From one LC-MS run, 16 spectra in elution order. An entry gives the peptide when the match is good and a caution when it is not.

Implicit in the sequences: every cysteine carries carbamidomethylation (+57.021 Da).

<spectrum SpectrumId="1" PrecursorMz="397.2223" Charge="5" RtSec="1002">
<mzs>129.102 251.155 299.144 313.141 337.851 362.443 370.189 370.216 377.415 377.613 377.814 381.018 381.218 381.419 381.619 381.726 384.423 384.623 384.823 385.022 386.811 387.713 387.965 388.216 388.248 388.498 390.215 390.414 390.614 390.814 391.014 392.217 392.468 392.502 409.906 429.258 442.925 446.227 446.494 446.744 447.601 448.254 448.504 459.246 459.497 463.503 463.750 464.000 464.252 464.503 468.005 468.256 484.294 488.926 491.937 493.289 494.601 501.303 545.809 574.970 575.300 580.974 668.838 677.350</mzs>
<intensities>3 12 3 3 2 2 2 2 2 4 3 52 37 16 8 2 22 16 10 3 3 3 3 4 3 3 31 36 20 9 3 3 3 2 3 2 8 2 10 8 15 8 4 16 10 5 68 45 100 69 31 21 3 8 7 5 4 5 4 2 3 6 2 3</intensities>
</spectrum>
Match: KAGM[Oxidation]THIVRDVEKPGSKL, probability 0.90
Mods: oxidation on M4
Ion assignments:
y5^2	251.155
b6-NH3^2	313.141
p-CH4SO^5	384.423
p-CH4SO^5+i	384.623
p-CH4SO^5+2i	384.823
p-CH4SO^5+3i	385.022
y11^3	409.906
y8^2	429.258
y12^3	447.601
y13^3	493.289
b13^3	494.601
y5	501.303
b16^3	574.970
b16^3+i	575.300
b12-NH3^2	668.838
b12^2	677.350

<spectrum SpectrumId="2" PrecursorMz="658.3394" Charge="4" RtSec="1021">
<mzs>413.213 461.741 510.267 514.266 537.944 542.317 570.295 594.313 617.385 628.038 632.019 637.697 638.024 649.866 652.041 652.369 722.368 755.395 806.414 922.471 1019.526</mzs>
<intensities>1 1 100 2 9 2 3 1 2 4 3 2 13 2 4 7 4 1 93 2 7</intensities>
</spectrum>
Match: VERTSSQARAATGQPAPPPPPGSSRQ, probability 0.60
Ion assignments:
y8^2	413.213
y9^2	461.741
y10^2	510.267
b15^3	514.266
b16^3	537.944
b17^3	570.295
y12^2	594.313
b14^2	722.368
b16^2	806.414
y9	922.471
y10	1019.526

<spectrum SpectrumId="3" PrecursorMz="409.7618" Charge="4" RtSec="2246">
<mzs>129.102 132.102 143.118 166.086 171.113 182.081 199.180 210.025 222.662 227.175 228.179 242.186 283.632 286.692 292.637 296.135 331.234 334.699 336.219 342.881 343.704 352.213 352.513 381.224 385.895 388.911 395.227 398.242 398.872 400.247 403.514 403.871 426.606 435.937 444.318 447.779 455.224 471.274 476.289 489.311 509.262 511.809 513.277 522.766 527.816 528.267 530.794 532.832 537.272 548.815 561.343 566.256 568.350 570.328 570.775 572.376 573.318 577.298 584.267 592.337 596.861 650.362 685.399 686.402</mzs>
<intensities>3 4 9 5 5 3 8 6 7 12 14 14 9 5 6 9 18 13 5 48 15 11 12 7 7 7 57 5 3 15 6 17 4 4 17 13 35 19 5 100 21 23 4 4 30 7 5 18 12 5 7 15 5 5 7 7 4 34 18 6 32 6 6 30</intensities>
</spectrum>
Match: AVPRKAKEAIGAIAKL, probability 0.90
Mods: none
Ion assignments:
y1	132.102
a2	143.118
b2	171.113
y4^2	222.662
y2-H2O	242.186
y6^2	286.692
y3	331.234
b12^3	398.242
b13^3	435.937
y4	444.318
b9^2	476.289
y14^3	489.311
b10^2	532.832
b11^2	561.343
y6	572.376
b12^2	596.861

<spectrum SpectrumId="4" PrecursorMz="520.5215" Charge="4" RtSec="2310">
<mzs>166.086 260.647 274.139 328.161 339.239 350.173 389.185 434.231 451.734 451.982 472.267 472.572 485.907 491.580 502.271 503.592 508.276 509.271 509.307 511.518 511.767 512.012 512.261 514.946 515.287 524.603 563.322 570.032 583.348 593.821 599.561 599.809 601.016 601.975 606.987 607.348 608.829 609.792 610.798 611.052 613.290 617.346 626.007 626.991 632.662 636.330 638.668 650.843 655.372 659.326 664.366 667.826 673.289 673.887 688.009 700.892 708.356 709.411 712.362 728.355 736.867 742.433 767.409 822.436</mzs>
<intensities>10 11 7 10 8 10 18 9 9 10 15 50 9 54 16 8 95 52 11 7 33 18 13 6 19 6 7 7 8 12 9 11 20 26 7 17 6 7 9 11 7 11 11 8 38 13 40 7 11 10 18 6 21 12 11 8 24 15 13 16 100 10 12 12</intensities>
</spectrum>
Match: IM[Oxidation]TRLARQAENDGVDKVF, probability 0.90
Mods: oxidation on M2
Ion assignments:
y1	166.086
b11^3	434.231
b12^3	472.572
b13^3	491.580
y4	508.276
b14^3	524.603
b10^2	593.821
y16^3	606.987
y5	607.348
b17^3	638.668
b11^2	650.843
y6	664.366
b12^2	708.356
b13-NH3^2	728.355
b13^2	736.867

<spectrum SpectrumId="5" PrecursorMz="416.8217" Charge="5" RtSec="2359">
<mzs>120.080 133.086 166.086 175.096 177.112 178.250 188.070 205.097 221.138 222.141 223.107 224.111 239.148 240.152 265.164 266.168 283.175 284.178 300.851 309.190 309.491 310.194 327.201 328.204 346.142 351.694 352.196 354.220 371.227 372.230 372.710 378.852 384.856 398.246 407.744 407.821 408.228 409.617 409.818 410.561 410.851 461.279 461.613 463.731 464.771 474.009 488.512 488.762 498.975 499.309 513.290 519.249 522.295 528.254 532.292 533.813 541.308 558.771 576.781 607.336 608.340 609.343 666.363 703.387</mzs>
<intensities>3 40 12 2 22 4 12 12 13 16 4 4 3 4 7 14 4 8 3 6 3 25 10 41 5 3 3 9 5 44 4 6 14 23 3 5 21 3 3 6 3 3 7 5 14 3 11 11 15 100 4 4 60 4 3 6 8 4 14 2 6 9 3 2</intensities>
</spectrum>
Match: TGHLVHVAIPESRGQHVGW, probability 0.90
Mods: none
Ion assignments:
y1	205.097
y8^3	309.491
b7^2	372.710
y10^3	384.856
b8^2	408.228
y8^2	463.731
b9^2	464.771
y9-H2O^2	519.249
y9^2	528.254
y10^2	576.781

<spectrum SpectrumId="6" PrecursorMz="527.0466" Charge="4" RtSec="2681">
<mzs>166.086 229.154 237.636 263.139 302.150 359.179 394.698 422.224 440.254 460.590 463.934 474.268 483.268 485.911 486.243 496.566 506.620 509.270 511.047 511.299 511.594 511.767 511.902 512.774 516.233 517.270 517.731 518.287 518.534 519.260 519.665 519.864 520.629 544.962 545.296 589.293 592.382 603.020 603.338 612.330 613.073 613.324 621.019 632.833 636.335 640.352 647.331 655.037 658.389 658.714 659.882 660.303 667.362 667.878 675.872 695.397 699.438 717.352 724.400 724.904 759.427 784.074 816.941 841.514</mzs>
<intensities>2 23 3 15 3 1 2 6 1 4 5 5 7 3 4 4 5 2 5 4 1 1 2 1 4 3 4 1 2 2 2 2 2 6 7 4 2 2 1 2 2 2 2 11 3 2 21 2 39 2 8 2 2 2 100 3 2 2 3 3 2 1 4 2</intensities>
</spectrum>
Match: AAEKKLSLPADM[Oxidation]LEVAKKF, probability 0.90
Mods: oxidation on M12
Ion assignments:
y1	166.086
y11^3	422.224
p-CH4SO^4	511.047
p-CH4SO^4+i	511.299
y5	592.382
y11^2	632.833
b12^2	636.335
y17^3	655.037
b8	841.514

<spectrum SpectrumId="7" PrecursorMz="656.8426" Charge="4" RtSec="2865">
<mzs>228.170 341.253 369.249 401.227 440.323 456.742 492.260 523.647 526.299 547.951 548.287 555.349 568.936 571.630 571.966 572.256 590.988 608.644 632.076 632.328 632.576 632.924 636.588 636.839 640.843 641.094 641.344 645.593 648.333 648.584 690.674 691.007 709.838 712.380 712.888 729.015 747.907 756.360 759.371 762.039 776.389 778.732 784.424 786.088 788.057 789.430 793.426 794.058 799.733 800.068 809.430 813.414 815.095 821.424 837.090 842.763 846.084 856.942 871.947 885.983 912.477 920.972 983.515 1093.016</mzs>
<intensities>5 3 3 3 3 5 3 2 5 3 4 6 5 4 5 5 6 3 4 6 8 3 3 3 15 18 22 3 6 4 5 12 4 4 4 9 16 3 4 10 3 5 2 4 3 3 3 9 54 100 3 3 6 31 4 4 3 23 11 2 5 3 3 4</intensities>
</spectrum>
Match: VKLVDDNQAM[Oxidation]ANESRKIKWISY, probability 0.99
Mods: oxidation on M10
Ion assignments:
b2	228.170
b3	341.253
b4	440.323
b8^2	456.742
b9^2	492.260
y13^3	547.951
y13^3+i	548.287
b5	555.349
y14^3	571.630
y14^3+i	571.966
y21^4	632.076
y21^4+i	632.328
y21^4+2i	632.576
p-CH4SO^4	640.843
p-CH4SO^4+i	641.094
p-CH4SO^4+2i	641.344
y17^3	690.674
y11^2	712.380
y11^2+i	712.888
y18^3	729.015
y12^2	747.907
y19^3	762.039
b7	784.424
b20^3	786.088
y13-CH4SO^2	789.430
y20^3	799.733
y20^3+i	800.068
b21^3	815.095
y13^2	821.424
y14^2	856.942
b8	912.477
y15^2	920.972
b9	983.515
y18^2	1093.016

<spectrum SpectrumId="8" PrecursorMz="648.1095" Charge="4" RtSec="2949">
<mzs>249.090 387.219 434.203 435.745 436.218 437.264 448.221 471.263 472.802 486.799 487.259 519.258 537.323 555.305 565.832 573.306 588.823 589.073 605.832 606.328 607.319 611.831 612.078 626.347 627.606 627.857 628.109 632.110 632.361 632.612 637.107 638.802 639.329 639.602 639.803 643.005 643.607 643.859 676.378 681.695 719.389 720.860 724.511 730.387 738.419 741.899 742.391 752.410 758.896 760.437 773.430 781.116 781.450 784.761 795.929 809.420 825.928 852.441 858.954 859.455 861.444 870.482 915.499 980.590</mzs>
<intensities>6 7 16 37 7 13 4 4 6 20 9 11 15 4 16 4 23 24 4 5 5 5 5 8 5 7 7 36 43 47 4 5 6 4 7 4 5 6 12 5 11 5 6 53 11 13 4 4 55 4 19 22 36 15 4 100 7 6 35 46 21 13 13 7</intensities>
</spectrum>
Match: TM[Oxidation]KAAKILVTGPGQGRESAIREIF, probability 0.90
Mods: oxidation on M2
Ion assignments:
b2	249.090
b8^2	437.264
b4	448.221
b9^2	486.799
y13^3	487.259
b5	519.258
b10^2	537.323
b11^2	565.832
p-CH4SO^4	632.110
p-CH4SO^4+i	632.361
p-CH4SO^4+2i	632.612
p-H2O^4	643.607
p-NH3^4	643.859
y13^2	730.387
y21^3	738.419
y14^2	758.896
b7	760.437
y22^3	781.116
y22^3+i	781.450
y15^2	809.420
y16^2	858.954
y16^2+i	859.455
y17^2	915.499

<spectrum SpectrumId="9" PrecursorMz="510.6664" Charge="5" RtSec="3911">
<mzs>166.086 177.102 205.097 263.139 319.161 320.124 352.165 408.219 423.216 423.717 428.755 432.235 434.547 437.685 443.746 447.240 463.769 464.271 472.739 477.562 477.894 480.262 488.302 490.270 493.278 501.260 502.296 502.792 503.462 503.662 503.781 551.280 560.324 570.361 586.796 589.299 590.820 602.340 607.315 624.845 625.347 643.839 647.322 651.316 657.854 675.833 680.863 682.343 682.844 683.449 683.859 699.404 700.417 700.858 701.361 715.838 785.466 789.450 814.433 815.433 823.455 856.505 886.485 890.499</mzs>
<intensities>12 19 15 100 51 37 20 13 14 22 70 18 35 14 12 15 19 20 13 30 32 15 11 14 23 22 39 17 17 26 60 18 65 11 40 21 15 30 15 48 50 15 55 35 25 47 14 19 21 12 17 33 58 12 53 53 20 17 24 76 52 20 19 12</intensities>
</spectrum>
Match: VEAM[Oxidation]RREAAAAEELIEAEKAAKF, probability 0.90
Mods: oxidation on M4
Ion assignments:
y1	166.086
b12^3	434.547
y8^2	447.240
b13^3	477.562
b13^3+i	477.894
y9^2	503.781
b10^2	551.280
y10^2	560.324
b11^2	586.796
y11^2	624.845
y11^2+i	625.347
b12^2	651.316
b13^2	715.838

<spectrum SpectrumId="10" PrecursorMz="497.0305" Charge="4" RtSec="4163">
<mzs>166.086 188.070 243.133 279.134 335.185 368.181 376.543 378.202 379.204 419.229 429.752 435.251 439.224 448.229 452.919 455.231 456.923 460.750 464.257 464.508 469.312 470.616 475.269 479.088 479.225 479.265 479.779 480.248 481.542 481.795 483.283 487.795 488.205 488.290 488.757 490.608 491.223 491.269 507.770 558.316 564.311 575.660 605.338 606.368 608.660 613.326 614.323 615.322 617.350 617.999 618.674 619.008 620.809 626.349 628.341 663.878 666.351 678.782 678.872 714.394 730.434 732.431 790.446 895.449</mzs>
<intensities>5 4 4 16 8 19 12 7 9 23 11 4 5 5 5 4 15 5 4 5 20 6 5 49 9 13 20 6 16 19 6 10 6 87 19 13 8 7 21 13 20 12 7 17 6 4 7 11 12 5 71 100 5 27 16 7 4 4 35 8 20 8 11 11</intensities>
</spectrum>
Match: RTRELTDAAIQLDKLEL, probability 0.90
Mods: none
Ion assignments:
y2-H2O	243.133
b10^3	376.543
b11^3	419.229
y7^2	429.752
b12^3	456.923
b9^2	507.770
b10^2	564.311
b15^3	575.660
y5	617.350
b16^3	618.674
b16^3+i	619.008
b11^2	628.341
y6	730.434

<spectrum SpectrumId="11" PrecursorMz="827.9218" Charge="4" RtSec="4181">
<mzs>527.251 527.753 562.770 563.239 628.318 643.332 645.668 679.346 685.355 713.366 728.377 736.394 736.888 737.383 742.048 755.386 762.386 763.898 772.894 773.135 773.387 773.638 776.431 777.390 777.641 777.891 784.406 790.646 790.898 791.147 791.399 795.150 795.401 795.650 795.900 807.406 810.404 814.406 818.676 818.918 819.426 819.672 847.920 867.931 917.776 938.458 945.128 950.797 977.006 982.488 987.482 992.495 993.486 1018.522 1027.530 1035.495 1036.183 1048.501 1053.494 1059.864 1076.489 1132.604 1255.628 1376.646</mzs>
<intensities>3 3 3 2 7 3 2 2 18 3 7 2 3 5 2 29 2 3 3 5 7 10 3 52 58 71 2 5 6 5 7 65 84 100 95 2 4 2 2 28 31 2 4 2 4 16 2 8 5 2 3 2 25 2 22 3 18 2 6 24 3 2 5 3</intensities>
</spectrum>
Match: KRDASALEQAANGLTPESLTPNADGNEVQKAL, probability 0.90
Mods: none
Ion assignments:
b12^2	628.318
b20^3	685.355
b14^2	713.366
b15-NH3^2	755.386
b15^2	763.898
y31^4	795.900
b17-H2O^2	867.931
b27^3	917.776
b28^3	950.797
b19^2	977.006
b9-NH3	982.488
b29^3	993.486
b20-H2O^2	1018.522
b20^2	1027.530
b30^3	1036.183
b31^3	1059.864
b12	1255.628

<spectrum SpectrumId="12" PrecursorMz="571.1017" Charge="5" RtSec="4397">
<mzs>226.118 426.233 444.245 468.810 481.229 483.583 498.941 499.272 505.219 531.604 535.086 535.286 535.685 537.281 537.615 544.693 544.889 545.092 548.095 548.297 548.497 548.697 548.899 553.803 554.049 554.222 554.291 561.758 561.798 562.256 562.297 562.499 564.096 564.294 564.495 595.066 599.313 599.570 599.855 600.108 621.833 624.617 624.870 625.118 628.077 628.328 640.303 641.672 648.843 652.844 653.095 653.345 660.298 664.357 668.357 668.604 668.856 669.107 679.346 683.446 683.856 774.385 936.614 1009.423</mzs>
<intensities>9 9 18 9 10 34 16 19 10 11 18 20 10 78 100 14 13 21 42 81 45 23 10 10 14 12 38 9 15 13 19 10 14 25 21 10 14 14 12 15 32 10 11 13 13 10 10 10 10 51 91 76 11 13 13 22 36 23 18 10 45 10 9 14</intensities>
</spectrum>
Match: DKVDELTKALEDKGVRVVTDTRSNY, probability 0.60
Ion assignments:
b2-H2O	226.118
y13^3	498.941
y13^3+i	499.272
y14^3	537.281
y14^3+i	537.615
y24^5	548.095
b10-H2O^2	548.297
b11^2	621.833
y5	640.303
y17^3	641.672
b12^2	679.346
y12^2	683.856

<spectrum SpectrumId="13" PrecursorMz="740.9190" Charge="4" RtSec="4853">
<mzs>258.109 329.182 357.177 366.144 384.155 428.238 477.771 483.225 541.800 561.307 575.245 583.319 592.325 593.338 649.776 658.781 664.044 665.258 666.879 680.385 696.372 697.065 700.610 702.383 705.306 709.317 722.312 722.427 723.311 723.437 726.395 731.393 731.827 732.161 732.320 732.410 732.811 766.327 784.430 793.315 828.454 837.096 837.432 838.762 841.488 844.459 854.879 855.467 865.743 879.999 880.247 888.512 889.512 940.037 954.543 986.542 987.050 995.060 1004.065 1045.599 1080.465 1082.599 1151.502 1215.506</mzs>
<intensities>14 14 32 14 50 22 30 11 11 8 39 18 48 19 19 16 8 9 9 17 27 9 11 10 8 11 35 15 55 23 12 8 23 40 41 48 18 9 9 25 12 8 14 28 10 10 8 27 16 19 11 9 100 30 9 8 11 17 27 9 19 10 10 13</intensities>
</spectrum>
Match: RNVDISVAVQTPGGLQVPIVRDADLKSL, probability 0.60
Ion assignments:
int VQT	329.182
b8^2	428.238
b9^2	477.771
b10^2	541.800
b11-H2O^2	583.319
b11^2	592.325
y17^3	593.338
b7	784.430
b8	855.467
y17^2	889.512
y18^2	940.037
b9	954.543
y19-H2O^2	995.060
y19^2	1004.065
b10	1082.599

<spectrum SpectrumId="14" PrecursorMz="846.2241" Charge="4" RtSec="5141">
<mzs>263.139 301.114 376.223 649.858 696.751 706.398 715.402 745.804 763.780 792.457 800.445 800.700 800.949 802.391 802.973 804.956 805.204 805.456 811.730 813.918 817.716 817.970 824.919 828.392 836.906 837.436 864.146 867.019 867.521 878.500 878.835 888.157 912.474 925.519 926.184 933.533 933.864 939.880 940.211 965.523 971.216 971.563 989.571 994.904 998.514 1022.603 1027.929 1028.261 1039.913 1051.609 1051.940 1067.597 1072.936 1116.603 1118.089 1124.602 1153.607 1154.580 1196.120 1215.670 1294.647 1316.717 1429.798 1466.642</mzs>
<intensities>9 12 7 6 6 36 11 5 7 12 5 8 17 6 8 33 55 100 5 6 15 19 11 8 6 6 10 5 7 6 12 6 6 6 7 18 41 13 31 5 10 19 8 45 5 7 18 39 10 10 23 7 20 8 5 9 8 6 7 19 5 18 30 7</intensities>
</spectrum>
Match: DNAVALPARADAEELLKENVKITKALKGSAVF, probability 0.90
Mods: none
Ion assignments:
b3	301.114
y19^3	696.751
y8	792.457
y15^2	802.973
b24^3	864.146
y16^2	867.019
y16^2+i	867.521
b26^3	925.519
y26^3	933.533
y26^3+i	933.864
y27^3	971.216
y28^3	994.904
y29^3	1027.929
y29^3+i	1028.261
b30^3	1039.913
y30^3	1051.609
y30^3+i	1051.940
b31^3	1072.936
b21^2	1124.602
b13	1294.647

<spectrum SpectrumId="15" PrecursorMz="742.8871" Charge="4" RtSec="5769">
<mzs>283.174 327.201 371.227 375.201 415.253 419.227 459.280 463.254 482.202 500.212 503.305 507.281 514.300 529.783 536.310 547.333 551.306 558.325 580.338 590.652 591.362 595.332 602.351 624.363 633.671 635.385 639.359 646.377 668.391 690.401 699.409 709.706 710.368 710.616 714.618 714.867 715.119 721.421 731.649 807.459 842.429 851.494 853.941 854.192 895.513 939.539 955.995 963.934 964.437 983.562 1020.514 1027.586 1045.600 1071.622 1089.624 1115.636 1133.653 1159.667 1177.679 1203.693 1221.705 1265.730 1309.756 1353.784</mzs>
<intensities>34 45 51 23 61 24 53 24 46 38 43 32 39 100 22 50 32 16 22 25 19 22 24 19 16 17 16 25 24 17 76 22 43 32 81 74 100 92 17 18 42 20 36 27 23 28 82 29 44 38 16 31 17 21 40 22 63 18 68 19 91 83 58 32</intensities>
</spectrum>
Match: RVSELAGEVEELREALEEREAEVGRL, probability 0.60
Ion assignments:
y9^2	529.783
y15^3	590.652
y16^3	633.671
y18^3	709.706
b8	842.429
b17^2	955.995
b18^2	1020.514

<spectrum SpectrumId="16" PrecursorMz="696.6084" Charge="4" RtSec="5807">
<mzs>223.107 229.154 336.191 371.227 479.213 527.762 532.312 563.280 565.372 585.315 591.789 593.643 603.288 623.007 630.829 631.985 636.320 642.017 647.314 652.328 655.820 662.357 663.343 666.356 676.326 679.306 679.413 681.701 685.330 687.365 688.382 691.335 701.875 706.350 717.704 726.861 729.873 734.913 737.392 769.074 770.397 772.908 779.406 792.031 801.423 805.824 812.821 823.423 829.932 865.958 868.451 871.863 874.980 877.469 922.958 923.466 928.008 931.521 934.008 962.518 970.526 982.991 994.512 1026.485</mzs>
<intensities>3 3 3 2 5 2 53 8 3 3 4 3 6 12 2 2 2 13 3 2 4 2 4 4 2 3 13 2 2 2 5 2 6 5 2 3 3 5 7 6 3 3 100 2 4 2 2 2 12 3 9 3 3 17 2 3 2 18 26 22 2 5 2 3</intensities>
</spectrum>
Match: SLDPRDLAADAGGAAAAVRDAIARPEAY, probability 0.99
Mods: none
Ion assignments:
y4	479.213
b10^2	527.762
b11^2	563.280
b12^2	591.789
b19^3	593.643
b20^3	631.985
b14^2	655.820
y12^2	666.356
b15^2	691.335
y13^2	701.875
y6	706.350
b16^2	726.861
y14^2	737.392
b24^3	769.074
y15^2	772.908
b7-H2O	779.406
y16^2	801.423
y25^3	823.423
y17^2	829.932
b8	868.451
y19^2	922.958
y19^2+i	923.466
b21^2	982.991

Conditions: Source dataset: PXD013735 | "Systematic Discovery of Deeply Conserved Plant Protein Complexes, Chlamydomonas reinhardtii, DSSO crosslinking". Sampled organism(s): Chlamydomonas reinhardtii. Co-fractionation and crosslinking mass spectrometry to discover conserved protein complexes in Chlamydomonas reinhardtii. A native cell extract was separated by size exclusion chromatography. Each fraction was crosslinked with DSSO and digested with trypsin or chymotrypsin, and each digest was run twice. The sample: run type: fraction series; strain: UTEX 90; material: whole-cell native extract; treatment: DSSO crosslinking (0.5 mM, 1 hour); extract: size exclusion chromatography fraction of native extract; fraction: SEC fraction 6. Digestion was done with chymotrypsin. The fragmentation method was CID, and the measurements were made on Orbitrap Fusion Lumos.